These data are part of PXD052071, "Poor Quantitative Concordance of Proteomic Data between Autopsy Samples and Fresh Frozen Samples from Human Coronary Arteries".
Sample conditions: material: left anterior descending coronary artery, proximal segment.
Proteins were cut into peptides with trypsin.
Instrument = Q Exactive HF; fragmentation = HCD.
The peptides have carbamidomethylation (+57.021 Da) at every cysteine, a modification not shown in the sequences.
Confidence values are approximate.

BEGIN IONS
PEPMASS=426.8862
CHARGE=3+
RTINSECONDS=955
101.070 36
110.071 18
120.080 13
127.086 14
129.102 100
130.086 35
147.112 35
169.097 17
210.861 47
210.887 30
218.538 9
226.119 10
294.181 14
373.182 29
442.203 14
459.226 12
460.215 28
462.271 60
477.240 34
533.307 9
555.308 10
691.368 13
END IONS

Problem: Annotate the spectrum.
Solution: 101.070 imm Q, 120.080 imm F, 129.102 y1-H2O, 130.086 y1-NH3, 147.112 y1, 169.097 AP internal, 294.181 y2, 373.182 b3, 442.203 b4-H2O, 460.215 b4, 462.271 y4, 533.307 y5, 691.368 y7

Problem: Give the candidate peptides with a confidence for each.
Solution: RSESQGTAPAFK
Reliability: almost certain

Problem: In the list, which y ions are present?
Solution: y1, y2, y4, y5 and y7.

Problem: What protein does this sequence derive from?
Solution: Myosin light chain kinase, smooth muscle (MYLK, Q15746), residues 1090 to 1101.